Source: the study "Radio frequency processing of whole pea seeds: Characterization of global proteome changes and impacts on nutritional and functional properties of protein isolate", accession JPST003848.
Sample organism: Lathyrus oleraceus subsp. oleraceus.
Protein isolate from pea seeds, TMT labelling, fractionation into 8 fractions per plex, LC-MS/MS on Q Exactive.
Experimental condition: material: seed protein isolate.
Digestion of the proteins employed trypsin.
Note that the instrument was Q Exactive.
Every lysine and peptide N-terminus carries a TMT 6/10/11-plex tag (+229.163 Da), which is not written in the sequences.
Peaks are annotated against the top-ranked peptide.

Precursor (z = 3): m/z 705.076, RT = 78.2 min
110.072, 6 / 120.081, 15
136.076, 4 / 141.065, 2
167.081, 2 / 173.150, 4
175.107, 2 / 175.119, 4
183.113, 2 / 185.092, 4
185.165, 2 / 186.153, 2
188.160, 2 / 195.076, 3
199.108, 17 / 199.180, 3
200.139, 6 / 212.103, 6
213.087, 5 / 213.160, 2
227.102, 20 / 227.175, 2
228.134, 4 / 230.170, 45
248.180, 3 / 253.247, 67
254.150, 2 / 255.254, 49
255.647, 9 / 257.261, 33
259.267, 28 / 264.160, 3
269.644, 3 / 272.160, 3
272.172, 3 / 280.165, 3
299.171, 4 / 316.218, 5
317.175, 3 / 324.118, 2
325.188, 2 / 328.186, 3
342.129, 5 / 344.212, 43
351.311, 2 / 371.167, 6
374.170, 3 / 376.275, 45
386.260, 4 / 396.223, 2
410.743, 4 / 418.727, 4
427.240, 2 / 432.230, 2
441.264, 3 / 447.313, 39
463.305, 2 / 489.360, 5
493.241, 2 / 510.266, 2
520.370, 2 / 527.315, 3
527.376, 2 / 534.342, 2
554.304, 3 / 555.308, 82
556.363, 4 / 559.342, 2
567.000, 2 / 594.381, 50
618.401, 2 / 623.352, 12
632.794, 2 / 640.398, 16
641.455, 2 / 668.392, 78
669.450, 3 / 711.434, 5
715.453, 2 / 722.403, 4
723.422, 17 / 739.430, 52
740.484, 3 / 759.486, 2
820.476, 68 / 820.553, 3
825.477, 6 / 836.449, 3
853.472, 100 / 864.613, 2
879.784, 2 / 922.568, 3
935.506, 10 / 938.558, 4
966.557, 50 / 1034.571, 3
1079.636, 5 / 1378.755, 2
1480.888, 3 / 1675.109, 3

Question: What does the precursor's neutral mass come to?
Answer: 2112.206 Da, the result of (m/z minus 1.00728) times 3.

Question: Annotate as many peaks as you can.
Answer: {"376.275": "y1 +K", "447.313": "y2 +A", "594.381": "y3 +F", "723.422": "y4 +E", "820.476": "y5 +P", "410.743": "y5++", "935.506": "y6 +D", "1034.571": "y7 +V", "344.212": "b1 +N", "441.264": "b2 +P", "555.308": "b3 +N", "668.392": "b4 +L", "739.430": "b5 +A", "853.472": "b6 +N", "966.557": "b7 +L", "1079.636": "b8 +L", "722.403": "b5-NH3", "836.449": "b6-NH3", "316.218": "a1", "527.315": "a3", "640.398": "a4", "711.434": "a5", "825.477": "a6", "938.558": "a7", "185.092": "internal DP-CO", "185.165": "internal LV-CO", "199.108": "internal PE-CO", "199.180": "internal LL-CO", "200.139": "internal NL-CO", "212.103": "internal PN", "213.087": "internal DP", "213.160": "internal LV", "227.102": "internal PE", "227.175": "internal LL", "228.134": "internal NL", "299.171": "internal NLA", "324.118": "internal DPE-H2O", "325.188": "internal PNL", "328.186": "internal LVD", "342.129": "internal DPE", "374.170": "internal PEF", "396.223": "internal PNLA", "510.266": "internal PNLAN", "623.352": "internal PNLANL", "120.081": "immonium F", "230.170": "whole tag"}

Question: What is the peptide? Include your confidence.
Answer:
#1 NPNLANLLVDPEFAK, 0.99

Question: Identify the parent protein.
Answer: 6-phosphogluconate dehydrogenase, decarboxylating (KIW84_035858, A0A9D4Y793, Pisum sativum), residues 392 to 406 (shared; other genes: 1).

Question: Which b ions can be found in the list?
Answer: b1, b2, b3, b4, b5, b6, b7 and b8.